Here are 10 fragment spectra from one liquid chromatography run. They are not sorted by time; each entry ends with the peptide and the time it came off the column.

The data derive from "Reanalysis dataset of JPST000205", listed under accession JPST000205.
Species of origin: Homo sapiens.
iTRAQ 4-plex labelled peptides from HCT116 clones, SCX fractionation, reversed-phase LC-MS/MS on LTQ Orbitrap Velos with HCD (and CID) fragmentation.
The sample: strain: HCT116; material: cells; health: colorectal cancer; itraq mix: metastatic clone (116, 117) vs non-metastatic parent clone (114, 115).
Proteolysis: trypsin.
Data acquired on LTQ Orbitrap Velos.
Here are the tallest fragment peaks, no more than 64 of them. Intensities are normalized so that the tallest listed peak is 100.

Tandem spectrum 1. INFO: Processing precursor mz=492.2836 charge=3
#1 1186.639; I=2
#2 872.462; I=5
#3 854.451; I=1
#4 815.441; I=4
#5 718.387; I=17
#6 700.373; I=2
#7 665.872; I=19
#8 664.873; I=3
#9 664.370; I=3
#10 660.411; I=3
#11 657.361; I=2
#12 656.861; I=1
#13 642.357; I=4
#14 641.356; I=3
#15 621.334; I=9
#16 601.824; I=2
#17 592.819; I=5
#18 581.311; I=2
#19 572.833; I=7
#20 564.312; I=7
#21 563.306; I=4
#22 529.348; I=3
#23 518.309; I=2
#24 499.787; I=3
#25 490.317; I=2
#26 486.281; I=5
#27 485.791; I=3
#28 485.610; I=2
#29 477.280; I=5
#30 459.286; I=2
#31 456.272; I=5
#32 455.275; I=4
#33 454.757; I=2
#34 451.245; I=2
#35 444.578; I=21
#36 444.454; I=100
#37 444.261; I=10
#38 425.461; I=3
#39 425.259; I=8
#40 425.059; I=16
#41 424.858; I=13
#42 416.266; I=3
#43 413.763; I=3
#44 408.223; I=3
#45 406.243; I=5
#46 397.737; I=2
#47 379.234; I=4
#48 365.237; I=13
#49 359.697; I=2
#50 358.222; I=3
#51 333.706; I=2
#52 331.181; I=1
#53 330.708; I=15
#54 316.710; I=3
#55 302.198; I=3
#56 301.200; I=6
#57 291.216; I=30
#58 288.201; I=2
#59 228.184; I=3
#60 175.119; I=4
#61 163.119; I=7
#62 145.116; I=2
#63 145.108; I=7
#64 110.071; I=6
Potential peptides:
1) [+144.1021]-WK[+144.1021]GPPGSADK[+144.1021] (0.99)
Peak annotations: 291.216 (y1), 406.243 (y2), 477.280 (y3), 564.312 (y4), 621.334 (y5), 718.387 (y6), 359.697 (y6++), 815.441 (y7), 408.223 (y7++), 872.462 (y8), 572.833 (y9++), 302.198 (b2++), 660.411 (b3), 330.708 (b3++), 379.234 (b4++), 456.272 (b6++), 499.787 (b7++), 592.819 (b9++), 700.373 (y6-H2O), 854.451 (y8-H2O), 486.281 (parent-H2O+++), 145.108 (tag ion)
Eluted at 25.5 min

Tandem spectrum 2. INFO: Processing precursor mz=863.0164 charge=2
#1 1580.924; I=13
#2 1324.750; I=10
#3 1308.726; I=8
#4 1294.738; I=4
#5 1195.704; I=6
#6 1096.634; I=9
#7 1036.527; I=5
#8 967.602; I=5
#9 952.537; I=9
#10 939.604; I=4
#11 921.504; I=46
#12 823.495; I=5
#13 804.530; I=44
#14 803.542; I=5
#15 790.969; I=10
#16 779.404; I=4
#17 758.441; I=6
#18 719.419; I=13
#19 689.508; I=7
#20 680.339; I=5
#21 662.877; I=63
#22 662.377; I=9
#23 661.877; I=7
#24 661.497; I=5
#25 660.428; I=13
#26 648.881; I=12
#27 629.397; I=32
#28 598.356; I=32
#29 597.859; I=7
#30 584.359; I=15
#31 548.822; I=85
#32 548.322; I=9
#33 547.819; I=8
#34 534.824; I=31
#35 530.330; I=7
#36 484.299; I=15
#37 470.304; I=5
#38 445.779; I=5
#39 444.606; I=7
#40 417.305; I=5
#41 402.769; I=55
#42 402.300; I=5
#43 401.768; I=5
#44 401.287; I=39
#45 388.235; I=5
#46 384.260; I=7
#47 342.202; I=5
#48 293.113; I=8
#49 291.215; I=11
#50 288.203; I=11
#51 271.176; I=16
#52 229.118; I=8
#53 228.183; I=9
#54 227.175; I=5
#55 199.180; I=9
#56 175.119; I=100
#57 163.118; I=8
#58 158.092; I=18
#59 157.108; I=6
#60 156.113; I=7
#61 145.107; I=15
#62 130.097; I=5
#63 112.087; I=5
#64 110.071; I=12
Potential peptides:
1) [+144.1021]-K[+144.1021]K[+144.1021]DYEVELLR (0.99)
Peak annotations: 175.119 (y1), 288.203 (y2), 401.287 (y3), 530.330 (y4), 629.397 (y5), 758.441 (y6), 921.504 (y7), 1036.527 (y8), 1308.726 (y9), 417.305 (b1), 689.508 (b2), 804.530 (b3), 967.602 (b4), 1096.634 (b5), 548.822 (b5++), 1195.704 (b6), 598.356 (b6++), 1324.750 (b7), 662.877 (b7++), 719.419 (b8++), 157.108 (y1-H2O), 158.092 (y1-NH3), 271.176 (y2-NH3), 384.260 (y3-NH3), 939.604 (a4), 199.180 (int(LL-CO)), 227.175 (int(LL)), 229.118 (int(EV)), 293.113 (int(YE)), 342.202 (int(VEL)), 680.339 (int(K[+144.1021]DYE)), 112.087 (immonium R-NH3)
Eluted at 42.2 min

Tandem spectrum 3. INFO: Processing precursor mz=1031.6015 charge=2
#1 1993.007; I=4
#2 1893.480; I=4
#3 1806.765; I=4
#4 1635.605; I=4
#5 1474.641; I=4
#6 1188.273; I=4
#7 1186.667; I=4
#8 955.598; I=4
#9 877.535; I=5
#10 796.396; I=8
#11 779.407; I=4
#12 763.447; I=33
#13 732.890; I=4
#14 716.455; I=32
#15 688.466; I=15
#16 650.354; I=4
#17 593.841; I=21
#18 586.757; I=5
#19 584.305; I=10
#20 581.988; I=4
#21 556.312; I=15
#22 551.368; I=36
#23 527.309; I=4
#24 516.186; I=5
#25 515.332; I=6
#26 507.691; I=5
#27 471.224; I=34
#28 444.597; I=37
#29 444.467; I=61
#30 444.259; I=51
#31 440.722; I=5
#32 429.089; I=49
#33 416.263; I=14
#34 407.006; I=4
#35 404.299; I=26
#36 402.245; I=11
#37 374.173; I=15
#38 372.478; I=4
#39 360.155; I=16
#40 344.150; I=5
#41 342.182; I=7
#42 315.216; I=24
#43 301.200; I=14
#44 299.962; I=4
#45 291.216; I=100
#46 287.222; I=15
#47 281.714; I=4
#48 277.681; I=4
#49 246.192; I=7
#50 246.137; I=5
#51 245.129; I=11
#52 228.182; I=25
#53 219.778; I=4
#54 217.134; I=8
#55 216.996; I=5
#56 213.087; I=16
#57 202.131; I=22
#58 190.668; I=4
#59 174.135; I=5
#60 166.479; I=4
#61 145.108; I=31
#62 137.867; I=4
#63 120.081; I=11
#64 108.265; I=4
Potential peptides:
1) [+144.1021]-GIEK[+144.1021]PPFELPDFIK[+144.1021] (0.99)
Peak annotations: 291.216 (y1), 404.299 (y2), 551.368 (y3), 763.447 (y5), 202.131 (b1), 315.216 (b2), 444.259 (b3), 716.455 (b4), 1186.667 (b8), 593.841 (b8++), 174.135 (a1), 287.222 (a2), 416.263 (a3), 688.466 (a4), 213.087 (int(PD)), 217.134 (int(PF-CO)), 245.129 (int(PF)), 342.182 (int(PPF)), 360.155 (int(PDF)), 374.173 (int(PFE)), 402.245 (int(EK[+144.1021])), 471.224 (int(PPFE)), 515.332 (int(IEK[+144.1021])), 584.305 (int(PPFEL)), 120.081 (immonium F)
Eluted at 99.5 min

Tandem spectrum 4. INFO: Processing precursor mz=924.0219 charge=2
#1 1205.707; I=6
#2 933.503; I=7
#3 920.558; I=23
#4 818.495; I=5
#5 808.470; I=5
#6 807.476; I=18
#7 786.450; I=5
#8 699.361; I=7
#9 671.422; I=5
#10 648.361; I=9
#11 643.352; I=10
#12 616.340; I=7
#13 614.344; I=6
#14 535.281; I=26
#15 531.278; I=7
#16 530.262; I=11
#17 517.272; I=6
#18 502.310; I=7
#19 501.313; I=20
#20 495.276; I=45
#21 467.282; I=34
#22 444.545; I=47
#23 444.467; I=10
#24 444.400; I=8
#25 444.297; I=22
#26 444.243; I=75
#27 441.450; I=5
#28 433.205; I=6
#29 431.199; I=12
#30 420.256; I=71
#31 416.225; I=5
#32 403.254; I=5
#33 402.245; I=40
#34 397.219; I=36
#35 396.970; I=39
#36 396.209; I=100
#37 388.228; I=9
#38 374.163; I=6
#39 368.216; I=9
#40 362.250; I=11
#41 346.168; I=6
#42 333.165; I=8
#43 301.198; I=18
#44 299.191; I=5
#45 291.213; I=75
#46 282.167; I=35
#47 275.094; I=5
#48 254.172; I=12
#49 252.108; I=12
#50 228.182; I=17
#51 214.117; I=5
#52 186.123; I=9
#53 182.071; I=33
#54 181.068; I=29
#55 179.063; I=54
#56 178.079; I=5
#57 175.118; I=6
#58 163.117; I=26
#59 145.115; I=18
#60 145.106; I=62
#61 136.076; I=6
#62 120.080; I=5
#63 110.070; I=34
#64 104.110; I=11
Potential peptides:
1) [+144.1021]-HNVFGLDLK[+144.1021]DEK[+144.1021] (0.99)
Peak annotations: 291.213 (y1), 420.256 (y2), 535.281 (y3), 807.476 (y4), 920.558 (y5), 282.167 (b1), 396.209 (b2), 495.276 (b3), 699.361 (b5), 402.245 (y2-H2O), 517.272 (y3-H2O), 648.361 (b9-NH3++), 254.172 (a1), 368.216 (a2), 467.282 (a3), 186.123 (int(NV-CO)), 214.117 (int(NV)), 388.228 (int(K[+144.1021]D)), 433.205 (int(FGLD)), 501.313 (int(DLK[+144.1021])), 616.340 (int(DLK[+144.1021]D)), 110.070 (immonium H), 120.080 (immonium F)
Eluted at 54.9 min

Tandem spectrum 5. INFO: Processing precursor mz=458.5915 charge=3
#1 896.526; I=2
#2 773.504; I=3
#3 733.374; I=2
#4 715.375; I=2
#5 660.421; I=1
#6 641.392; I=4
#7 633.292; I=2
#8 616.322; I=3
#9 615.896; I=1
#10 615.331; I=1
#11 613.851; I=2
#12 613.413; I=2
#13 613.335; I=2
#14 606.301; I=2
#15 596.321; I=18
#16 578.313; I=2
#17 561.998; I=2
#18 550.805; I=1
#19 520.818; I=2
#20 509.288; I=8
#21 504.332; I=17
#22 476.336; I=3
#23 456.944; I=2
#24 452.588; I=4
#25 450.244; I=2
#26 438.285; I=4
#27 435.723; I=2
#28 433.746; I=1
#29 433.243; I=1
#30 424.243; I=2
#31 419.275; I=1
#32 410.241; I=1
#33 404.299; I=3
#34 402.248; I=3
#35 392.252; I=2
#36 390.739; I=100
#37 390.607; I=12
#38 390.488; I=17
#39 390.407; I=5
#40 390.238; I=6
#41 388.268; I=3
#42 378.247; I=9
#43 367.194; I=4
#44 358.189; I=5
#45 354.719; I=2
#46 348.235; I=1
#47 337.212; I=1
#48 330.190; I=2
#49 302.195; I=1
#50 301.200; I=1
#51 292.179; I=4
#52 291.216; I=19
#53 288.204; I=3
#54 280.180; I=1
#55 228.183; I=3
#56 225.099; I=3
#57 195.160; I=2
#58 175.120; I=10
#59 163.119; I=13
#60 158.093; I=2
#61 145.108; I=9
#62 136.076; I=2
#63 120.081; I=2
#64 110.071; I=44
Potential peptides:
1) [+144.1021]-FVIHHSMSK[+144.1021] (0.99)
Peak annotations: 291.216 (y1), 378.247 (y2), 509.288 (y3), 596.321 (y4), 733.374 (y5), 367.194 (y5++), 435.723 (y6++), 292.179 (b1), 504.332 (b3), 641.392 (b4), 433.243 (b6++), 578.313 (y4-H2O), 715.375 (y5-H2O), 358.189 (y5-H2O++), 424.243 (b6-H2O++), 476.336 (a3), 452.588 (parent-H2O+++), 110.071 (immonium H), 120.081 (immonium F), 145.108 (tag ion), 433.746 (b6++ 13C)
Eluted at 25.9 min

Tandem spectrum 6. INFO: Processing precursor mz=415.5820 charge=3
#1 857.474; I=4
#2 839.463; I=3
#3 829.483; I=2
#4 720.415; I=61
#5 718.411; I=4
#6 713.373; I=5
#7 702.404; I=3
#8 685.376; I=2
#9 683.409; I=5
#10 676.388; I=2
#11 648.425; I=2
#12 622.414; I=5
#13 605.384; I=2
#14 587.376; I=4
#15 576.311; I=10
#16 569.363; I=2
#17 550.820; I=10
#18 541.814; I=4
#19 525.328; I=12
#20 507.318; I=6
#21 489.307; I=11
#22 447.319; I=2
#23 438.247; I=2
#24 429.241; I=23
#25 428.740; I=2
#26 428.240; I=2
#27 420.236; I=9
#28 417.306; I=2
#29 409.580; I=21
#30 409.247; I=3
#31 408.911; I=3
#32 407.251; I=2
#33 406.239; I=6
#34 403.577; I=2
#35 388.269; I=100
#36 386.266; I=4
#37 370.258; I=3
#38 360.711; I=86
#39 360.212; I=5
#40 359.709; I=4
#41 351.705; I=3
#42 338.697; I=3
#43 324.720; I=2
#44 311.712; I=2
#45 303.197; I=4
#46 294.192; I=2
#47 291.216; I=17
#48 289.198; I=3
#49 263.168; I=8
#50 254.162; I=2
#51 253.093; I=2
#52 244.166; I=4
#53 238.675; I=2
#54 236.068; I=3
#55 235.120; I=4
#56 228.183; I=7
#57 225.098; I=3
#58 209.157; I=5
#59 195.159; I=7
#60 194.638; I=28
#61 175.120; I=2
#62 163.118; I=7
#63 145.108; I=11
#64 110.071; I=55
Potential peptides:
1) [+144.1021]-K[+144.1021]STDHPK[+144.1021] (0.95)
Peak annotations: 291.216 (y1), 388.269 (y2), 194.638 (y2++), 525.328 (y3), 263.168 (y3++), 417.306 (b1), 209.157 (b1++), 605.384 (b3), 303.197 (b3++), 720.415 (b4), 360.711 (b4++), 857.474 (b5), 429.241 (b5++), 370.258 (y2-H2O), 507.318 (y3-H2O), 587.376 (b3-H2O), 294.192 (b3-H2O++), 702.404 (b4-H2O), 351.705 (b4-H2O++), 839.463 (b5-H2O), 420.236 (b5-H2O++), 829.483 (a5), 409.580 (parent-H2O+++), 225.098 (int(DH-CO)), 235.120 (int(HP)), 253.093 (int(DH)), 110.071 (immonium H), 145.108 (tag ion)
Eluted at 5.1 min

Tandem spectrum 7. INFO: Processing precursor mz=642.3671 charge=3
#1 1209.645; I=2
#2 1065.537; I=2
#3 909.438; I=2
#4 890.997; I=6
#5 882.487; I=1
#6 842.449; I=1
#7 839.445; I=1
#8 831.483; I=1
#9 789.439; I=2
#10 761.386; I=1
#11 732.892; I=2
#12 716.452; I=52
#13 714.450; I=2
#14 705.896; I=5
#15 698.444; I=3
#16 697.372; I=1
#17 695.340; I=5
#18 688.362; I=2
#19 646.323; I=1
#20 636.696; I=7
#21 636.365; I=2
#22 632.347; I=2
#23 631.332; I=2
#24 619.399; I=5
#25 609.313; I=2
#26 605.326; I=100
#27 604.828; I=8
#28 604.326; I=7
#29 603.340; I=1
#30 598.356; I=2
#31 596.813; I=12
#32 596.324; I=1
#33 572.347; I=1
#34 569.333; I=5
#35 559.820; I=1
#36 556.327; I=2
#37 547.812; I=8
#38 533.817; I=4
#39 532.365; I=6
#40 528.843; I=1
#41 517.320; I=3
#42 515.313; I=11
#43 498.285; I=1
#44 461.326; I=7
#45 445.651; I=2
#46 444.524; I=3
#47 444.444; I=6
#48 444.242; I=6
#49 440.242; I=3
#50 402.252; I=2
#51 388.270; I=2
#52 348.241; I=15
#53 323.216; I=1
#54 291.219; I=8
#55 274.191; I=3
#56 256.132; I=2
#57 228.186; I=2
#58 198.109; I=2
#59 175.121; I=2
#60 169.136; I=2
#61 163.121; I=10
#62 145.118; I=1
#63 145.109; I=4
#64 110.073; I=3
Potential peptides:
1) [+144.1021]-RVDFC[+57.0215]K[+144.1021]DPSAIGK[+144.1021] (0.90)
Peak annotations: 291.219 (y1), 348.241 (y2), 461.326 (y3), 532.365 (y4), 619.399 (y5), 716.452 (y6), 831.483 (y7), 705.896 (y10++), 515.313 (b3), 547.812 (b6++), 1209.645 (b7), 605.326 (b7++), 697.372 (b9++), 732.892 (b10++), 789.439 (b11++), 274.191 (y1-NH3), 698.444 (y6-H2O), 498.285 (b3-NH3), 596.324 (b7-H2O++), 596.813 (b7-NH3++), 688.362 (b9-H2O++), 636.365 (parent-H2O+++), 636.696 (parent-NH3+++), 256.132 (int(PSA)), 695.340 (int(DFC[+57.0215]K[+144.1021]))
Eluted at 38.5 min

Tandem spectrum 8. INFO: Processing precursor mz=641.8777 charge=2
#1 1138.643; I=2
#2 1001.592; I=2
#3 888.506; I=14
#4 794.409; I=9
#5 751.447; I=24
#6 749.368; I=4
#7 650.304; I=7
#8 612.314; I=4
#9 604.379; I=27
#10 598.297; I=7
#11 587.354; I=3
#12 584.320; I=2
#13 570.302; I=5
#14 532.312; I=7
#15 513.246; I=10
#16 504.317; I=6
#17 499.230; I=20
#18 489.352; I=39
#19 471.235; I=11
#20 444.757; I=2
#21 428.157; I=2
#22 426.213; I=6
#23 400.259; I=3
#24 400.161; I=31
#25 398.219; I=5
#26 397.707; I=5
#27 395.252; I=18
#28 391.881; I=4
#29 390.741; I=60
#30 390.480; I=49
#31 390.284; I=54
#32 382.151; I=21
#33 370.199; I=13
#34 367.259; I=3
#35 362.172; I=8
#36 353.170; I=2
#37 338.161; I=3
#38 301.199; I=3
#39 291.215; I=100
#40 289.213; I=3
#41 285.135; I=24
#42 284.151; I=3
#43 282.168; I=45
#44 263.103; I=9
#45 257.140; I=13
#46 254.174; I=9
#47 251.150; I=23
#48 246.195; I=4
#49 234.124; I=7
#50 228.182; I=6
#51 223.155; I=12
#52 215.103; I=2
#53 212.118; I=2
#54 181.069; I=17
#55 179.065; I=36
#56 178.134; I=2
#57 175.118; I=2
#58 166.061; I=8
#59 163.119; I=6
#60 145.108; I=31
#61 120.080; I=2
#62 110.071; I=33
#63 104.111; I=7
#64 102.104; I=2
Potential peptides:
1) [+144.1021]-HIHFDVVK[+144.1021] (0.99)
Peak annotations: 291.215 (y1), 390.284 (y2), 489.352 (y3), 604.379 (y4), 751.447 (y5), 888.506 (y6), 444.757 (y6++), 1001.592 (y7), 282.168 (b1), 395.252 (b2), 532.312 (b3), 794.409 (b5), 397.707 (b5++), 587.354 (y4-NH3), 254.174 (a1), 367.259 (a2), 504.317 (a3), 215.103 (int(DV)), 223.155 (int(IH-CO)), 251.150 (int(IH)), 257.140 (int(HF-CO)), 263.103 (int(FD)), 285.135 (int(HF)), 362.172 (int(FDV)), 398.219 (int(IHF)), 400.161 (int(HFD)), 499.230 (int(HFDV)), 513.246 (int(IHFD)), 110.071 (immonium H), 120.080 (immonium F), 145.108 (tag ion)
Eluted at 33.7 min

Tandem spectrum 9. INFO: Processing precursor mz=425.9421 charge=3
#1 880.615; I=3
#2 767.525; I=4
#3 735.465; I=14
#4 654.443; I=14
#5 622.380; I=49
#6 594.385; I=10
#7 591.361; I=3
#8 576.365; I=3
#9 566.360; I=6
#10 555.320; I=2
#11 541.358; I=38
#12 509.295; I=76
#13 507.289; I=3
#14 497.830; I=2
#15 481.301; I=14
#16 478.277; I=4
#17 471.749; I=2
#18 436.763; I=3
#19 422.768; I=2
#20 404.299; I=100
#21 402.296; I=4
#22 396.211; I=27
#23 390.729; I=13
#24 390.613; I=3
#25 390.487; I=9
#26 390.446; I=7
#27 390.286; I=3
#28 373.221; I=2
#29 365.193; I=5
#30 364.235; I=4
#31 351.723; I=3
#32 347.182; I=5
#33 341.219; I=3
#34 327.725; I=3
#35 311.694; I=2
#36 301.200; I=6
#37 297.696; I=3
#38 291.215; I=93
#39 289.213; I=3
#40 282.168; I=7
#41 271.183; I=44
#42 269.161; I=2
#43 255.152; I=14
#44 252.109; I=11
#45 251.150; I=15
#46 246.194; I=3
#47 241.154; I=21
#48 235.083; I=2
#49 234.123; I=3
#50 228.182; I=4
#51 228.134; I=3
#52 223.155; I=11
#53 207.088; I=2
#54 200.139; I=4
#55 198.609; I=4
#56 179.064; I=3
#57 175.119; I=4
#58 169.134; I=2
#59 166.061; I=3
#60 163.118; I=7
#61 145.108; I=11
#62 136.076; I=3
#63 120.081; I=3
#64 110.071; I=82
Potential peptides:
1) [+144.1021]-HNLLLHLK[+144.1021] (0.99)
Peak annotations: 291.215 (y1), 404.299 (y2), 541.358 (y3), 271.183 (y3++), 654.443 (y4), 327.725 (y4++), 767.525 (y5), 880.615 (y6), 497.830 (y7++), 282.168 (b1), 396.211 (b2), 198.609 (b2++), 509.295 (b3), 255.152 (b3++), 622.380 (b4), 311.694 (b4++), 735.465 (b5), 436.763 (b6++), 481.301 (a3), 594.385 (a4), 200.139 (int(NL-CO)), 223.155 (int(LH-CO)), 228.134 (int(NL)), 251.150 (int(LH)), 341.219 (int(NLL)), 364.235 (int(LLH)), 110.071 (immonium H)
Eluted at 39.6 min

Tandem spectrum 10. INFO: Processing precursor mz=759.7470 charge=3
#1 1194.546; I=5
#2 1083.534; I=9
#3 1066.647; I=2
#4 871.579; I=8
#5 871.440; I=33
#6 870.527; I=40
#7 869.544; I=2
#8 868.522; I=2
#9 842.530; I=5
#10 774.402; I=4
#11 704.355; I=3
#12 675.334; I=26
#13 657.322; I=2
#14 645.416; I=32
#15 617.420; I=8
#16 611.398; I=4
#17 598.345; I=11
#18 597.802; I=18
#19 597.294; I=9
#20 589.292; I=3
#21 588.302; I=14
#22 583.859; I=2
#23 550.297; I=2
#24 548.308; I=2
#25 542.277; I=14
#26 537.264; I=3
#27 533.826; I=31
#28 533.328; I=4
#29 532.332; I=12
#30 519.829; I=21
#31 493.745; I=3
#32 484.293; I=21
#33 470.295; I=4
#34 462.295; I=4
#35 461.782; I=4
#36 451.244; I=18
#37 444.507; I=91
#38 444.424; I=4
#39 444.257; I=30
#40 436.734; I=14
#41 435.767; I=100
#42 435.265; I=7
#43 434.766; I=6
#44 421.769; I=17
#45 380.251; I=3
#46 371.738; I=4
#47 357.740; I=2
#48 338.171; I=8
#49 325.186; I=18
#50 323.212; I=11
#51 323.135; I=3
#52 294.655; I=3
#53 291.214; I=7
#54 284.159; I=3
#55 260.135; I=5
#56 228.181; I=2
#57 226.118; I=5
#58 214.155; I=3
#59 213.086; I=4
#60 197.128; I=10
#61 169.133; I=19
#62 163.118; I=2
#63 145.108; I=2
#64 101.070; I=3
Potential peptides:
1) [+144.1021]-DK[+144.1021]LPQPVQPDPVSHC[+57.0215]K[+144.1021] (0.99)
Peak annotations: 291.214 (y1), 451.244 (y2), 588.302 (y3), 294.655 (y3++), 675.334 (y4), 338.171 (y4++), 774.402 (y5), 493.745 (y7++), 1083.534 (y8), 704.355 (y11++), 260.135 (b1), 532.332 (b2), 645.416 (b3), 323.212 (b3++), 371.738 (b4++), 870.527 (b5), 435.767 (b5++), 484.293 (b6++), 1066.647 (b7), 533.826 (b7++), 657.322 (y4-H2O), 597.294 (y9-H2O++), 617.420 (a3), 842.530 (a5), 169.133 (int(PV-CO)), 197.128 (int(PV)), 213.086 (int(PD)), 226.118 (int(PQ)), 284.159 (int(PVS)), 325.186 (int(QPV)), 537.264 (int(PVQPD)), 550.297 (int(PQPVQ)), 611.398 (int(K[+144.1021]LPQ)), 101.070 (immonium Q), 145.108 (tag ion)
Eluted at 35.9 min